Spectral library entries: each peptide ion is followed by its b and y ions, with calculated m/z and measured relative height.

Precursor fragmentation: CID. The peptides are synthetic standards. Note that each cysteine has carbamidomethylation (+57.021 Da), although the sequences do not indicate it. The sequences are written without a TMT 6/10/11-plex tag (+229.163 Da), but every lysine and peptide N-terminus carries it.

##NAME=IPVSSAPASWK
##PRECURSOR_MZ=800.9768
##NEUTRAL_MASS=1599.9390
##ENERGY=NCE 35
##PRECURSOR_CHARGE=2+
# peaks
MZ 343.254 INT 31 (b1),
MZ 376.276 INT 7 (y1),
MZ 440.307 INT 1 (b2),
MZ 539.375 INT 4 (b3),
MZ 562.355 INT 5 (y2),
MZ 626.407 INT 4 (b4),
MZ 629.853 INT 8 (y10^2),
MZ 649.387 INT 6 (y3),
MZ 713.440 INT 5 (b5),
MZ 720.424 INT 2 (y4),
MZ 784.477 INT 13 (b6),
MZ 817.477 INT 34 (y5),
MZ 888.514 INT 7 (y6),
MZ 952.567 INT 3 (b8),
MZ 975.546 INT 7 (y7),
MZ 1039.599 INT 2 (b9),
MZ 1062.578 INT 11 (y8),
MZ 1161.646 INT 2 (y9),
MZ 1225.678 INT 2 (b10),
MZ 1258.699 INT 100 (y10)
//

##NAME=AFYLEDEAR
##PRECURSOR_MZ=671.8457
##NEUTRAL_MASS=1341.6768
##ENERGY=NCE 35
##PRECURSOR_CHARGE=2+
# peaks
MZ 246.156 INT 55 (y2),
MZ 301.207 INT 17 (b1),
MZ 375.199 INT 56 (y3),
MZ 448.276 INT 19 (b2),
MZ 490.226 INT 27 (y4),
MZ 611.339 INT 30 (b3),
MZ 619.268 INT 9 (y5),
MZ 724.423 INT 28 (b4),
MZ 732.352 INT 10 (y6),
MZ 853.466 INT 39 (b5),
MZ 895.416 INT 17 (y7),
MZ 968.493 INT 100 (b6),
MZ 1042.484 INT 23 (y8),
MZ 1097.535 INT 60 (b7),
MZ 1168.572 INT 12 (b8)
//

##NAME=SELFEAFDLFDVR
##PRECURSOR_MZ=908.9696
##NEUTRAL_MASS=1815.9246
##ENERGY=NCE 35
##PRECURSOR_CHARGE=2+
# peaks
MZ 274.187 INT 40 (y2),
MZ 317.202 INT 4 (b1),
MZ 389.214 INT 2 (y3),
MZ 446.245 INT 21 (b2),
MZ 536.283 INT 1 (y4),
MZ 559.329 INT 19 (b3),
MZ 649.367 INT 70 (y5),
MZ 706.397 INT 20 (b4),
MZ 764.394 INT 6 (y6),
MZ 835.440 INT 44 (b5),
MZ 911.462 INT 2 (y7),
MZ 982.499 INT 22 (y8),
MZ 1053.545 INT 13 (b7),
MZ 1111.542 INT 12 (y9),
MZ 1168.572 INT 84 (b8),
MZ 1258.610 INT 17 (y10),
MZ 1281.656 INT 12 (b9),
MZ 1371.694 INT 13 (y11),
MZ 1428.725 INT 7 (b10),
MZ 1500.737 INT 5 (y12),
MZ 1543.752 INT 100 (b11),
MZ 1642.820 INT 5 (b12)
//

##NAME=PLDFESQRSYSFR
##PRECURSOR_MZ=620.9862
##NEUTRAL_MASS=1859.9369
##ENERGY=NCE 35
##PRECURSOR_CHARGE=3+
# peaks
MZ 175.119 INT 1 (y1),
MZ 322.187 INT 2 (y2),
MZ 330.161 INT 4 (y5^2),
MZ 408.212 INT 1 (y6^2),
MZ 409.219 INT 4 (y3),
MZ 440.307 INT 5 (b2),
MZ 472.241 INT 4 (y7^2),
MZ 515.757 INT 45 (y8^2),
MZ 555.334 INT 95 (b3),
MZ 572.283 INT 8 (y4),
MZ 580.278 INT 3 (y9^2),
MZ 601.822 INT 26 (b8^2),
MZ 645.338 INT 10 (b9^2),
MZ 653.812 INT 100 (y10^2),
MZ 659.315 INT 14 (y5),
MZ 702.402 INT 11 (b4),
MZ 711.326 INT 5 (y11^2),
MZ 726.870 INT 7 (b10^2),
MZ 767.868 INT 2 (y12^2),
MZ 770.386 INT 20 (b11^2),
MZ 815.416 INT 2 (y6),
MZ 831.445 INT 30 (b5),
MZ 843.920 INT 22 (b12^2),
MZ 918.477 INT 3 (b6),
MZ 1046.536 INT 1 (b7)
//

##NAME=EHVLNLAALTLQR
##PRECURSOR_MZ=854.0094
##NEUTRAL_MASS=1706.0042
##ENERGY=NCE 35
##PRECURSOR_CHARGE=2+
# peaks
MZ 303.178 INT 2 (y2),
MZ 359.213 INT 20 (b1),
MZ 386.737 INT 1 (y7^2),
MZ 416.262 INT 6 (y3),
MZ 468.279 INT 19 (b6^2),
MZ 496.272 INT 29 (b2),
MZ 500.301 INT 2 (y9^2),
MZ 503.798 INT 13 (b7^2),
MZ 517.309 INT 10 (y4),
MZ 539.316 INT 11 (b8^2),
MZ 595.340 INT 31 (b3),
MZ 595.858 INT 8 (b9^2),
MZ 606.377 INT 2 (y11^2),
MZ 630.393 INT 11 (y5),
MZ 646.382 INT 5 (b10^2),
MZ 674.907 INT 7 (y12^2),
MZ 701.430 INT 19 (y6),
MZ 702.924 INT 11 (b11^2),
MZ 708.424 INT 19 (b4),
MZ 772.468 INT 28 (y7),
MZ 822.467 INT 100 (b5),
MZ 885.552 INT 16 (y8),
MZ 935.551 INT 20 (b6),
MZ 999.595 INT 28 (y9),
MZ 1006.588 INT 17 (b7),
MZ 1077.625 INT 9 (b8),
MZ 1112.679 INT 59 (y10),
MZ 1190.709 INT 15 (b9),
MZ 1211.747 INT 22 (y11),
MZ 1291.757 INT 3 (b10),
MZ 1348.806 INT 43 (y12),
MZ 1404.841 INT 2 (b11),
MZ 1532.900 INT 9 (b12)
//

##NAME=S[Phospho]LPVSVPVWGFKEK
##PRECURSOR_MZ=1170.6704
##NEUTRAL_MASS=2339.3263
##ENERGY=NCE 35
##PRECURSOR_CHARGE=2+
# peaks
MZ 376.276 INT 3 (y1),
MZ 397.169 INT 2 (b1),
MZ 505.318 INT 2 (y2),
MZ 510.253 INT 2 (b2),
MZ 706.374 INT 7 (b4),
MZ 724.937 INT 7 (y8^2),
MZ 774.471 INT 1 (y9^2),
MZ 793.406 INT 2 (b5),
MZ 817.987 INT 3 (y10^2),
MZ 862.576 INT 6 (y3),
MZ 892.474 INT 3 (b6),
MZ 916.048 INT 14 (y12^2),
MZ 918.515 INT 1 (b12^2),
MZ 972.590 INT 17 (y13^2),
MZ 983.036 INT 23 (b13^2),
MZ 1009.645 INT 4 (y4),
MZ 1066.666 INT 17 (y5),
MZ 1088.595 INT 5 (b8),
MZ 1252.745 INT 14 (y6),
MZ 1274.675 INT 2 (b9),
MZ 1351.814 INT 2 (y7),
MZ 1448.867 INT 100 (y8),
MZ 1547.935 INT 8 (y9),
MZ 1634.967 INT 9 (y10),
MZ 1831.088 INT 23 (y12),
MZ 1944.172 INT 4 (y13),
MZ 1965.065 INT 1 (b13)
//

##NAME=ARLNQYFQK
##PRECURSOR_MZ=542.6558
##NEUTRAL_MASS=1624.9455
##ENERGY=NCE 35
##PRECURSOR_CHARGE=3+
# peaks
MZ 188.642 INT 2 (y1^2),
MZ 229.158 INT 10 (b2^2),
MZ 252.671 INT 2 (y2^2),
MZ 285.700 INT 2 (b3^2),
MZ 301.207 INT 5 (b1),
MZ 326.205 INT 5 (y3^2),
MZ 342.721 INT 24 (b4^2),
MZ 376.276 INT 65 (y1),
MZ 406.751 INT 26 (b5^2),
MZ 407.737 INT 14 (y4^2),
MZ 457.308 INT 9 (b2),
MZ 471.766 INT 5 (y5^2),
MZ 488.282 INT 67 (b6^2),
MZ 504.334 INT 84 (y2),
MZ 528.787 INT 6 (y6^2),
MZ 561.817 INT 21 (b7^2),
MZ 570.393 INT 12 (b3),
MZ 625.846 INT 22 (b8^2),
MZ 651.403 INT 100 (y3),
MZ 663.380 INT 6 (y8^2),
MZ 684.435 INT 8 (b4),
MZ 812.494 INT 11 (b5),
MZ 814.466 INT 26 (y4),
MZ 942.525 INT 6 (y5),
MZ 975.557 INT 9 (b6),
MZ 1056.568 INT 2 (y6),
MZ 1122.626 INT 8 (b7),
MZ 1169.652 INT 2 (y7),
MZ 1250.684 INT 4 (b8)
//

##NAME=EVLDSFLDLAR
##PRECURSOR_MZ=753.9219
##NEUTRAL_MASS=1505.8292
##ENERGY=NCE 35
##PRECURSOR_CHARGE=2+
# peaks
MZ 246.156 INT 1 (y2),
MZ 359.240 INT 76 (y3),
MZ 458.281 INT 15 (b2),
MZ 474.267 INT 4 (y4),
MZ 571.365 INT 13 (b3),
MZ 587.351 INT 3 (y5),
MZ 686.392 INT 100 (b4),
MZ 734.420 INT 4 (y6),
MZ 773.424 INT 7 (b5),
MZ 821.452 INT 90 (y7),
MZ 920.493 INT 12 (b6),
MZ 936.479 INT 16 (y8),
MZ 1033.577 INT 11 (b7),
MZ 1049.563 INT 20 (y9),
MZ 1148.631 INT 98 (y10),
MZ 1261.688 INT 8 (b9),
MZ 1332.725 INT 11 (b10)
//

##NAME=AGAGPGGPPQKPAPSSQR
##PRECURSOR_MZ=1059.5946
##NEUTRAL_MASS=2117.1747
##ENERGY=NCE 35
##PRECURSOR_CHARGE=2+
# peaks
MZ 301.207 INT 1 (b1),
MZ 358.229 INT 5 (b2),
MZ 390.210 INT 2 (y3),
MZ 429.266 INT 18 (b3),
MZ 486.287 INT 25 (b4),
MZ 574.294 INT 29 (y5),
MZ 583.340 INT 10 (b5),
MZ 614.354 INT 3 (y9^2),
MZ 640.362 INT 12 (b6),
MZ 645.331 INT 8 (y6),
MZ 662.880 INT 3 (y10^2),
MZ 688.906 INT 2 (b11^2),
MZ 697.383 INT 48 (b7),
MZ 711.407 INT 14 (y11^2),
MZ 737.433 INT 3 (b12^2),
MZ 742.384 INT 100 (y7),
MZ 768.428 INT 4 (y13^2),
MZ 772.951 INT 2 (b13^2),
MZ 794.436 INT 1 (b8),
MZ 816.955 INT 45 (y14^2),
MZ 821.477 INT 2 (b14^2),
MZ 845.465 INT 33 (y15^2),
MZ 864.994 INT 3 (b15^2),
MZ 880.984 INT 16 (y16^2),
MZ 891.489 INT 9 (b9),
MZ 908.510 INT 11 (b16^2),
MZ 909.495 INT 51 (y17^2),
MZ 972.539 INT 22 (b17^2),
MZ 1019.547 INT 27 (b10),
MZ 1099.642 INT 28 (y8),
MZ 1227.701 INT 6 (y9),
MZ 1324.753 INT 11 (y10),
MZ 1376.805 INT 48 (b11),
MZ 1421.806 INT 47 (y11),
MZ 1478.828 INT 10 (y12),
MZ 1544.895 INT 27 (b13),
MZ 1632.902 INT 20 (y14),
MZ 1641.948 INT 2 (b14),
MZ 1689.923 INT 20 (y15),
MZ 1817.982 INT 12 (y17),
MZ 1944.070 INT 16 (b17)
//

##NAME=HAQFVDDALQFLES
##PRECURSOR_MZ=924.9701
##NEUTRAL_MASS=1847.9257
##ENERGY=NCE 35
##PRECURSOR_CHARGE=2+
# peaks
MZ 367.229 INT 1 (b1),
MZ 438.266 INT 1 (b2),
MZ 495.245 INT 2 (y4),
MZ 521.761 INT 13 (b7^2),
MZ 557.280 INT 33 (b8^2),
MZ 566.325 INT 3 (b3),
MZ 613.822 INT 12 (b9^2),
MZ 623.304 INT 2 (y5),
MZ 677.851 INT 77 (b10^2),
MZ 713.393 INT 3 (b4),
MZ 751.385 INT 100 (b11^2),
MZ 807.927 INT 23 (b12^2),
MZ 812.462 INT 7 (b5),
MZ 872.449 INT 52 (b13^2),
MZ 927.489 INT 2 (b6),
MZ 1042.516 INT 8 (b7),
MZ 1113.553 INT 9 (b8),
MZ 1226.637 INT 19 (b9),
MZ 1354.695 INT 13 (b10),
MZ 1501.764 INT 2 (b11)
//